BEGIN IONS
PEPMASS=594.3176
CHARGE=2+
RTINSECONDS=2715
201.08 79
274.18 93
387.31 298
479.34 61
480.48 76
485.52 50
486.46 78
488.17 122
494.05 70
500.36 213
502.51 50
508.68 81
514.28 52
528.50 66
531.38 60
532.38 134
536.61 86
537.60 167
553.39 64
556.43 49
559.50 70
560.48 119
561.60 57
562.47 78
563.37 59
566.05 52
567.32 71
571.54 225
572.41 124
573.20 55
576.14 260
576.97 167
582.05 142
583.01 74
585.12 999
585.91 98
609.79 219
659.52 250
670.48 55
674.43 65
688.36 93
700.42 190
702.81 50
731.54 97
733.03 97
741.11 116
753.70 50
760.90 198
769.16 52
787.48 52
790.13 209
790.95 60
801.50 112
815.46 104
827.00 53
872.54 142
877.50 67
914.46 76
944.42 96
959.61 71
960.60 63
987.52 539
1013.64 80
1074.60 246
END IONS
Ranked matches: {"LSDGDEALLVR": "confident, 99%"}
Precursor neutral mass: 1186.621 Da
Explained peaks: y2 at 274.18 | y3 at 387.31 | y4 at 500.36 | y5 at 571.54 | y6 at 700.42 | y7 at 815.46 | y8 at 872.54 | y9 at 987.52 | y10 at 1074.60 | b2 at 201.08 | b5 at 488.17 | b7 at 688.36 | b8 at 801.50 | b9 at 914.46 | b10 at 1013.64 | y5-H2O at 553.39 | precursor-H2O++ at 585.12

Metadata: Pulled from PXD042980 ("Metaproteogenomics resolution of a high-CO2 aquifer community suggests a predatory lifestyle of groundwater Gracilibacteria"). Filter protein extraction (SDS, sonication, TCA precipitation), SDS-PAGE with ten gel slices per lane, in-gel trypsin digestion; C18 nanoLC (82 min gradient) on LTQ Orbitrap Elite, CID top 20 DDA. Recorded for this sample: organism: groundwater microbial community; material: filtered groundwater biomass; setting: high-CO2 cold-water geyser groundwater; extract: SDS protein extract, in-gel tryptic digest. The proteins were cleaved with trypsin. Instrument: LTQ Orbitrap Elite, CID. MS2 resolution: low (0.5 m/z tolerance).